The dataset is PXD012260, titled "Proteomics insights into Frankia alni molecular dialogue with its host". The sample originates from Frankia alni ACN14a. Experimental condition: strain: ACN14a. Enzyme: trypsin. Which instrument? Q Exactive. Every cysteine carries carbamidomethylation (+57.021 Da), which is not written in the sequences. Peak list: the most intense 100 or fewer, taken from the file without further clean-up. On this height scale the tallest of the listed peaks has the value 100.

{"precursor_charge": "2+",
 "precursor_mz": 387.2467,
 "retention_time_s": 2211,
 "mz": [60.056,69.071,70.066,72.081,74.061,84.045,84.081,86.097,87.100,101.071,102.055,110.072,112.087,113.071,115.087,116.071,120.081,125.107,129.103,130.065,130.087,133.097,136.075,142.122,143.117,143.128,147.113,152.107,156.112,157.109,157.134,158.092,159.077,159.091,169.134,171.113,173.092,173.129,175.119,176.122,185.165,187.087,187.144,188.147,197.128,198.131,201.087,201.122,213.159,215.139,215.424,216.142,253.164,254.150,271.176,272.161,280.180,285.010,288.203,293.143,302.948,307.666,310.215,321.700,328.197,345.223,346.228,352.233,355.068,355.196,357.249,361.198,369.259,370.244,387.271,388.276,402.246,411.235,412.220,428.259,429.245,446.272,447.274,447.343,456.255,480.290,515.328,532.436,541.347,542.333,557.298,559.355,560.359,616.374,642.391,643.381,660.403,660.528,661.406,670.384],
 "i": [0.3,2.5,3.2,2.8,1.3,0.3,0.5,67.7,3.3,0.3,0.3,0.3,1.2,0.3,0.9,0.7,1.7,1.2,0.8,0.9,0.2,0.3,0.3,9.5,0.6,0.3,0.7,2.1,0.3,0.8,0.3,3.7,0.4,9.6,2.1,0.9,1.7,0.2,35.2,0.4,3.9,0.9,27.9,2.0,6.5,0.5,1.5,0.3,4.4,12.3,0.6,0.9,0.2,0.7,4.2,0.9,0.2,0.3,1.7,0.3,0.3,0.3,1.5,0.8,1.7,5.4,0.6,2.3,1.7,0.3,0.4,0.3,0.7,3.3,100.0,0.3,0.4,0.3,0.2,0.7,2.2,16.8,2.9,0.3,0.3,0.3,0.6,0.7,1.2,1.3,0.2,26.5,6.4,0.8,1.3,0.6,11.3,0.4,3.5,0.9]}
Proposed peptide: ITLTGLR
Chance of being right: 0.99
Formula: C34H64N10O10
Explained intensity: 60%
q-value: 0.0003
Protein: 7,8-dihydroneopterin aldolase (folB, Q0RB56)
Position in protein: 14-20
Organism: Frankia alni
Neutral mass: 772.479 Da
Interpreted peaks:
175.119,y1
288.203,y2
345.223,y3
446.272,y4
559.355,y5
280.180,y5^2
660.403,y6
215.139,b2
157.109,y1-H2O
158.092,y1-NH3
271.176,y2-NH3
328.197,y3-NH3
428.259,y4-H2O
429.245,y4-NH3
541.347,y5-H2O
542.333,y5-NH3
642.391,y6-H2O
643.381,y6-NH3
321.700,y6-H2O^2
197.128,b2-H2O
310.215,b3-H2O
187.144,a2
143.117,internal GL-CO
159.077,internal TG
171.113,internal GL
254.150,internal LTG-H2O
272.161,internal LTG
74.061,T immonium
86.097,L/I immonium
112.087,R-NH3 immonium
87.100,L/I immonium M+1
176.122,y1 M+1
188.147,a2 M+1
198.131,b2-H2O M+1
216.142,b2 M+1
346.228,y3 M+1
447.274,y4 M+1
560.359,y5 M+1
661.406,y6 M+1